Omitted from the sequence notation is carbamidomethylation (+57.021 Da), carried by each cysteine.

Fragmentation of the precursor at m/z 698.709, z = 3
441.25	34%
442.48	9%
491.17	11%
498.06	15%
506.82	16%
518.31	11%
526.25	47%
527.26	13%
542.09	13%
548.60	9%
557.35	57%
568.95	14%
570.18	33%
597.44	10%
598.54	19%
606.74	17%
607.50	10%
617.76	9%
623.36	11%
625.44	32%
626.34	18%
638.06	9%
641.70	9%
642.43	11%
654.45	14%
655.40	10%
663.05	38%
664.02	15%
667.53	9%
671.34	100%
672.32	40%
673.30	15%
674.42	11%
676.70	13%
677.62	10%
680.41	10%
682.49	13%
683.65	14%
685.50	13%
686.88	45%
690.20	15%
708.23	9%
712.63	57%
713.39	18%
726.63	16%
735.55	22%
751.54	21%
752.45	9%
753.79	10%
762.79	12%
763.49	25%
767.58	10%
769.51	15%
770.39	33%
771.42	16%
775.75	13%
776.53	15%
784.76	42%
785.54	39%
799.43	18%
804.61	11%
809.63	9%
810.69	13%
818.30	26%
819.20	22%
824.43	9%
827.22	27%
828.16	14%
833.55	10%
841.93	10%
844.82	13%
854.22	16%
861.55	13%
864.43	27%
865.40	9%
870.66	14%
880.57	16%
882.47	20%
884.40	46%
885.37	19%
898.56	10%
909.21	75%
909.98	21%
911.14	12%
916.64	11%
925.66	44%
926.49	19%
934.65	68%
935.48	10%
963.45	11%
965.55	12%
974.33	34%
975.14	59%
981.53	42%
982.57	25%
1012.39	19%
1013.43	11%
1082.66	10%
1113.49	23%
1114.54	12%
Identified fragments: 441.25 (y3 +YMK) | 570.18 (y4 +E) | 671.34 (y5 +T) | 770.39 (y6 +V) | 884.40 (y7 +N) | 1012.39 (y8 +Q) | 1113.49 (y9 +T) | 557.35 (y9(2+)) | 735.55 (y13(2+)) | 784.76 (y14(2+) +V) | 934.65 (y17(2+) +EGI) | 526.25 (b5) | 625.44 (b6 +V) | 682.49 (b7 +G) | 769.51 (b8 +S) | 882.47 (b9 +I) | 981.53 (b10 +V) | 1082.66 (b11 +T) | 663.05 (b13(2+) +QN) | 712.63 (b14(2+) +V) | 909.21 (b17(2+) +TEY) | 974.33 (b18(2+) +M) | 527.26 (b5 13C) | 672.32 (y5 13C) | 771.42 (y6 13C) | 885.37 (y7 13C) | 982.57 (b10 13C) | 1013.43 (y8 13C) | 1114.54 (y9 13C)
Best candidate: ILEGIVGSIVTQNVTEYMK - 99%
Calculated monoisotopic mass: 2093.1078 Da; Cleavages seen: 15 of 18; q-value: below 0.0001

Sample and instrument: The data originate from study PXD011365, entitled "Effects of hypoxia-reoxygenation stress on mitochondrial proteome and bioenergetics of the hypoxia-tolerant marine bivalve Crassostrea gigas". Sample organism: Magallana gigas. Digestion of the proteins employed trypsin. Expect fragment mass errors of up to 0.5 m/z.